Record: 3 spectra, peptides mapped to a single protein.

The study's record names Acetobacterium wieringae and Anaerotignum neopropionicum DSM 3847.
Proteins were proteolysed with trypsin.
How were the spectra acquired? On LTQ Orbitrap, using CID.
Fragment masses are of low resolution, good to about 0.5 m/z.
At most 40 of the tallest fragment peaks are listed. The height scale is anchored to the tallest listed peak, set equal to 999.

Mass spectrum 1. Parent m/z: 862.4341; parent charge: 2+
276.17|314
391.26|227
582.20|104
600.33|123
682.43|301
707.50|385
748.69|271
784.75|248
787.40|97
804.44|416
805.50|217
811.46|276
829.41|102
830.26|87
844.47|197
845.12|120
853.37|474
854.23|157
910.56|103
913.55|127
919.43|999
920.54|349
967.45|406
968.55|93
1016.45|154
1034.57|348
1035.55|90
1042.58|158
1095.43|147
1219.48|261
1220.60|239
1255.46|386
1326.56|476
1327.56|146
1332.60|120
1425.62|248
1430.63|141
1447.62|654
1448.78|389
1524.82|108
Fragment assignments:
682.43 y6
811.46 y7 +E
910.56 y8 +V
967.45 y9 +G
1095.43 y10 +Q
1255.46 y11 +C[Carbamidomethyl]
1326.56 y12 +A
1425.62 y13 +V
1524.82 y14 +V
913.55 b9
1042.58 b10 +E
1332.60 b13-NH3
853.37 prec-H2O²⁺
968.55 y9 iso1
1327.56 y12 iso1
ID: KAVVAC[Carbamidomethyl]QGVEGSYAER
Chance of being right: 90%

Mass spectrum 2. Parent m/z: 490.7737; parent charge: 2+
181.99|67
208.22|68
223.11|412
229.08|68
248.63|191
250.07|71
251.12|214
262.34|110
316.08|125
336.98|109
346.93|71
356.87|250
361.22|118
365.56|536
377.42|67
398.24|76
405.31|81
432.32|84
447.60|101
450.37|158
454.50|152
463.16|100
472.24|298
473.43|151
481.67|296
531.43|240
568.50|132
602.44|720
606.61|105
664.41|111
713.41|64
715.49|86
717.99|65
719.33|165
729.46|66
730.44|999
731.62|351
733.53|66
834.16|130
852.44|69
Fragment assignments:
531.43 y5
602.44 y6 +A
730.44 y7 +Q
365.56 y7²⁺
447.60 y8²⁺ +Y
251.12 b2 +SY
450.37 b4 +QA
733.53 b7 +GLL
713.41 y7-NH3
432.32 b4-H2O
715.49 b7-H2O
223.11 a2
361.22 y3 or b3-H2O
481.67 prec-H2O²⁺
731.62 y7 iso1
ID: SYQAGLLTK
Chance of being right: 99%

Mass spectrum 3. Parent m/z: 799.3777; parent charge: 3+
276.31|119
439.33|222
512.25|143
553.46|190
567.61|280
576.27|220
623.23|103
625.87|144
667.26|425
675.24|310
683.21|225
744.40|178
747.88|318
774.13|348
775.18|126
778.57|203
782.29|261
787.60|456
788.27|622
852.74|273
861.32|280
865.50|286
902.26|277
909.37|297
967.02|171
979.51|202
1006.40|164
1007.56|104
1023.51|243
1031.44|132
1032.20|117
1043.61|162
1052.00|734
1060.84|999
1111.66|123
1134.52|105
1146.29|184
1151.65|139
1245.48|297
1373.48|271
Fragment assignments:
439.33 y3 +YTR
667.26 y5 +NN
909.37 y7 +NQ
512.25 y8²⁺ +N
1151.65 y9 +Q
576.27 y9²⁺
625.87 y10²⁺ +V
683.21 y11²⁺ +D
747.88 y12²⁺ +E
861.32 y14²⁺ +VQ
675.24 b6
774.13 b7 +V
902.26 b8 +Q
1031.44 b9 +E
1146.29 b10 +D
1245.48 b11 +V
623.23 b11²⁺
1373.48 b12 +Q
744.40 b13²⁺ +N
865.50 b15²⁺ +NQ
979.51 b17²⁺ +NN
1111.66 b19²⁺ +YT
1006.40 y8-NH3
1052.00 b18-H2O²⁺
1023.51 y8 or y17-NH3²⁺
1060.84 b18²⁺ or y18²⁺
775.18 b7 iso1
1007.56 y8-NH3 iso1
ID: LYGLDIVQEDVQNNQNNYTR
Chance of being right: 90%

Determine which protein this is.
Bifunctional chorismate mutase/prephenate dehydratase (pheA, A0A136WFM1, Anaerotignum neopropionicum).

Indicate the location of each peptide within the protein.
SYQAGLLTK (80-88), KAVVACQGVEGSYAER (110-125), LYGLDIVQEDVQNNQNNYTR (263-282).

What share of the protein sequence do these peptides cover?
45/379 residues (12%).